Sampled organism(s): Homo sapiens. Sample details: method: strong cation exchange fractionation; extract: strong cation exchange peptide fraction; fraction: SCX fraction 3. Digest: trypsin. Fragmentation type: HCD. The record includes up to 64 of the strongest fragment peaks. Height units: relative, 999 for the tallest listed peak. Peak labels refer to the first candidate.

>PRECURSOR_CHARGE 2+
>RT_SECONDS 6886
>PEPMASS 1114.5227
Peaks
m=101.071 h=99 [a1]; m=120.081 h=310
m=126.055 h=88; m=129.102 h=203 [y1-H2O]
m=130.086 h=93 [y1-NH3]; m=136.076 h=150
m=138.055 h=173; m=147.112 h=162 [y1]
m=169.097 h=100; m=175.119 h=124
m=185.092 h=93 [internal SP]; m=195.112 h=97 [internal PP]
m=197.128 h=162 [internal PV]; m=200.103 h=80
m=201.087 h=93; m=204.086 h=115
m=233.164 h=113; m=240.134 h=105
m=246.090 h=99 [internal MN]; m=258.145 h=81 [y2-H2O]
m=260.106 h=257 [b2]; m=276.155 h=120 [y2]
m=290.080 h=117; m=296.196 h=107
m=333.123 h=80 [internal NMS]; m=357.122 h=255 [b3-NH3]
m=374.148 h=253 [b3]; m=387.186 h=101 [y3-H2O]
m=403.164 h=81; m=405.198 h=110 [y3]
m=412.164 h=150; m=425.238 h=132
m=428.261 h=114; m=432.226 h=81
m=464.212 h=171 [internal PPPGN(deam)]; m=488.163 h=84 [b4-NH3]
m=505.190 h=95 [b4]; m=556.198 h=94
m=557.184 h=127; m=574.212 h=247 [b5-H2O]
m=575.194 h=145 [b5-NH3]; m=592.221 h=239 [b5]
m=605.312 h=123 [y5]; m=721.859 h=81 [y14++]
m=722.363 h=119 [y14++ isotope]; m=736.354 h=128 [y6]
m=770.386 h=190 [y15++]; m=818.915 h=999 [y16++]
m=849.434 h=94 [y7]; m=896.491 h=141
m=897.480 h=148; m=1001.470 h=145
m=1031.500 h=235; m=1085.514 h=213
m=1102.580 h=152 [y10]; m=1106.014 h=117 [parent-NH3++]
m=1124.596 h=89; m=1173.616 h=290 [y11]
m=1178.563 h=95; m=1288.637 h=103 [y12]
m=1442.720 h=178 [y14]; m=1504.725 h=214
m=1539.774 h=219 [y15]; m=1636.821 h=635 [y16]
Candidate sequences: {"QMNMSPPPGN(deam)AGPVIMSIEEK": "99%"}
Formula: C94H154N24O32S3 | Intensity explained: 64% | Source protein: Polyadenylate-binding protein 2 (PABPN1, Q86U42) | Species: Homo sapiens | Stretches of unproven order: Q1-M2, P8-G9, G12-V14, S17-I18